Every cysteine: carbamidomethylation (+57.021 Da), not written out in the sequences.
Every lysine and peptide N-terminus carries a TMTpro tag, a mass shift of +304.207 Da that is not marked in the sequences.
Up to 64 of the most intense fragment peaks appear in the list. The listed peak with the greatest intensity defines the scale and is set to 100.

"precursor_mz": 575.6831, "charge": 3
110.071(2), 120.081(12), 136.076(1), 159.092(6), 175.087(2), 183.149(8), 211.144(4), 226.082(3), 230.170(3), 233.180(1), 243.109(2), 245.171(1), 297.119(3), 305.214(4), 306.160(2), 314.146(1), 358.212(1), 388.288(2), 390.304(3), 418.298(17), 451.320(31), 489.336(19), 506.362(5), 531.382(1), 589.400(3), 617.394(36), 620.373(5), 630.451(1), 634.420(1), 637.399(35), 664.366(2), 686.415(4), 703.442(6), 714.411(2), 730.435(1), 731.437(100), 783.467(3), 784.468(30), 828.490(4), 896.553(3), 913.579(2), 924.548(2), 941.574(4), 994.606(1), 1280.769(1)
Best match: LAQNPLFWK
Conf.: 99%
Molecular formula: C71[13C]14H131N15[15N]4O18
Calculated monoisotopic mass: 1724.0271 Da
Error: +0.2 ppm
Cleavages seen: 8 of 8
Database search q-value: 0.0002
Residues the ladder does not order: none
Annotated peaks:
- 120.081: imm F
- 159.092: imm W
- 183.149: int. PL-CO
- 211.144: int. PL
- 243.109: int. QN
- 305.214: cleaved tag
- 314.146: int. AQN
- 358.212: int. PLF
- 390.304: a1
- 418.298: b1
- 451.320: y1
- 489.336: b2
- 589.400: a3
- 617.394: b3
- 620.373: y2-NH3
- 637.399: y2
- 703.442: a4
- 714.411: b4-NH3
- 731.437: b4
- 784.468: y3
- 828.490: b5
- 913.579: a6
- 924.548: b6-NH3
- 941.574: b6
- 994.606: y5

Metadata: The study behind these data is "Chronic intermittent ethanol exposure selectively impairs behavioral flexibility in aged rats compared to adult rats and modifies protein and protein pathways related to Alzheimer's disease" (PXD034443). Biological source: Rattus norvegicus. Digestion was done with trypsin. Run on Q Exactive HF.